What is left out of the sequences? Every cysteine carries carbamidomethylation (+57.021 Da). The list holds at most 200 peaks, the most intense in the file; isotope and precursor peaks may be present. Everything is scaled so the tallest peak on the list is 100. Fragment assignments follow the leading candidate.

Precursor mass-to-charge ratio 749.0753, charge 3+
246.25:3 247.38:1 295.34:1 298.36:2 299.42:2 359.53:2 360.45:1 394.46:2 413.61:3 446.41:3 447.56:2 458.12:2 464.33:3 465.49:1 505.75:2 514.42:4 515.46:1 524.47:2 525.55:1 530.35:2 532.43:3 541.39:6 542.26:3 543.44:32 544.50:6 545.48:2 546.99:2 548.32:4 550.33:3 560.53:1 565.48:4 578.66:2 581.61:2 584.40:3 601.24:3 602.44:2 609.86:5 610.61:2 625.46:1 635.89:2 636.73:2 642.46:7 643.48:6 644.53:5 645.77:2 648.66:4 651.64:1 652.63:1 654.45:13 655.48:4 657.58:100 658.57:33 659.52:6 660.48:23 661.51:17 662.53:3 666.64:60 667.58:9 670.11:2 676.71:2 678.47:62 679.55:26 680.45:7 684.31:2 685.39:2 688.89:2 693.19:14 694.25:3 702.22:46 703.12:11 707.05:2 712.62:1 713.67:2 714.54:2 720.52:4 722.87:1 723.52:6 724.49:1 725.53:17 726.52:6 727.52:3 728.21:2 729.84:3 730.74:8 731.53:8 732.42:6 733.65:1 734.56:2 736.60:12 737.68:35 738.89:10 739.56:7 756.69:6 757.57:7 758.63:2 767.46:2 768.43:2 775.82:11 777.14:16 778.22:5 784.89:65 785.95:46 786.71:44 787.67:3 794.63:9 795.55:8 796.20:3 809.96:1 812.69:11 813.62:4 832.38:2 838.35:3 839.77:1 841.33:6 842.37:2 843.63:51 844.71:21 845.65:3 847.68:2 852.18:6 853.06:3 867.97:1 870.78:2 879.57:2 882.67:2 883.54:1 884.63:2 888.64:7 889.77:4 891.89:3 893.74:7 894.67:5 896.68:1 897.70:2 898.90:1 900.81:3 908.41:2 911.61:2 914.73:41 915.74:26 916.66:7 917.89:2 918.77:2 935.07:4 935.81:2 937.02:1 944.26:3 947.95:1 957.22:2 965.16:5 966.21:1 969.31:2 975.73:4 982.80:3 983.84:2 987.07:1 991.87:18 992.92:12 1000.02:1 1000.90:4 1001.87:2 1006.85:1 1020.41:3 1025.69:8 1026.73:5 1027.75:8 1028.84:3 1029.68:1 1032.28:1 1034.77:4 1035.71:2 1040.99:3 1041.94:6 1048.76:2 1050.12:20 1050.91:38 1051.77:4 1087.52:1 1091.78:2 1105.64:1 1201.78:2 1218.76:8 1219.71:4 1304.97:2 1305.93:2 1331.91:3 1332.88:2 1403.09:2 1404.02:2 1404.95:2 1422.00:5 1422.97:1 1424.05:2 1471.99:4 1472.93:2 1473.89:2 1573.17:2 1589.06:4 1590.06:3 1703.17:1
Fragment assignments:
246.25 y2 +VK
446.41 y4 +SL
543.44 y5 +P
657.58 y6 +N
843.63 y8 +SV
914.73 y9 +A
1027.75 y10 +L
514.42 y10++
578.66 y11++ +Q
784.89 y15++
965.16 y18++ +FTL
464.33 b4
565.48 b5 +T
678.47 b6 +L
888.64 b8 +PL
975.73 b9 +S
1218.76 b11 +N[Deamidated]Q
1331.91 b12 +L
666.64 b12++
702.22 b13++ +A
1589.06 b15 +SV
739.56 y7-NH3
775.82 y15-H2O++
548.32 b5-NH3
660.48 b6-H2O
693.19 b13-H2O++
991.87 b19-H2O++
1050.12 b20++ or y20-H2O++
544.50 y5 iso1
658.57 y6 iso1
844.71 y8 iso1
889.77 b8 iso1
915.74 y9 iso1
1028.84 y10 iso1
1219.71 b11 iso1
1332.88 b12 iso1
1590.06 b15 iso1
Suggested sequence: QSTFTLPLSN[Deamidated]QLASVNPSLVK
Posterior probability: 0.70
Runners-up: QSTFTLPLSNQ[Deamidated]LASVNPSLVK, 0.30
Protein match: Latent-transforming growth factor beta-binding protein 2 (LTBP2, Q14767)
Residues: 455-475

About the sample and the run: Taxon: Homo sapiens. Sample conditions: material: carotid atherosclerotic plaque tissue; clinical group: carotid atherosclerosis; method: SDS-PAGE in-gel tryptic digest, label-free LC-MS/MS; fraction: gel band 1. Protease: trypsin. Fragmentation by CID. The fragment scans are low resolution (about ±0.5 m/z).